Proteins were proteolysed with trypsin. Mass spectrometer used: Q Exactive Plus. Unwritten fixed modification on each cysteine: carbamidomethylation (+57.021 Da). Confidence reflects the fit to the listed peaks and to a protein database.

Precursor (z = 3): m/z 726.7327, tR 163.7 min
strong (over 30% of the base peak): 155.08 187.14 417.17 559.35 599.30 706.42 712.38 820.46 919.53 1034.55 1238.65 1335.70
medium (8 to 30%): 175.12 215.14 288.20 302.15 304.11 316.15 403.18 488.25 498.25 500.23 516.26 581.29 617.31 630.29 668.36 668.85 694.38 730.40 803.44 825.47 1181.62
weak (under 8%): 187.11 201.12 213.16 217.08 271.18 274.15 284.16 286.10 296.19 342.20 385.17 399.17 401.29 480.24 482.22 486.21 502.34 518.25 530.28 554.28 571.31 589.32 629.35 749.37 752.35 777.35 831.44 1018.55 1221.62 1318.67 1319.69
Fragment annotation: y1 +R = 175.12, y2 +L = 288.20, y3 +I = 401.29, y4 +T = 502.34, y5 +G = 559.35, y6 +F = 706.42, y7 +N = 820.46, y8 +V = 919.53, y9 +D = 1034.55, y10 +F = 1181.62, y11 +G = 1238.65, y12 +P = 1335.70, y12²⁺ = 668.36, b2 +TL = 215.14, b5 +SSE = 518.25, b6 +V = 617.31, b7 +L = 730.40, y2-NH3 = 271.18, y7-NH3 = 803.44, y11-NH3 = 1221.62, y12-NH3 = 1318.67, b3-H2O = 284.16, b5-H2O = 500.23, b6-H2O = 599.30, b7-H2O = 712.38, b8-H2O = 825.47, a2 = 187.14, a6 = 589.32, int PG = 155.08, int LS = 201.12, int VL = 213.16, int SE = 217.08, int SSE-H2O = 286.10, int PGF = 302.15, int SSE = 304.11, int SEV = 316.15, int EVL = 342.20, int SSEV = 403.18, int PGFD = 417.17, int PGFDVN = 630.29
Interpretation: TLSSEVLIPGFDVNFGTILR
Reliability: 99%
Not ruled out: none
Elemental formula: C100H160N24O30; Precursor mass error: +1.4 ppm; Share of listed intensity explained: 85%; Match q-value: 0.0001; Neutral mass: 2177.176 Da; Order not fixed by the main ion series: T1-L2, S3-E5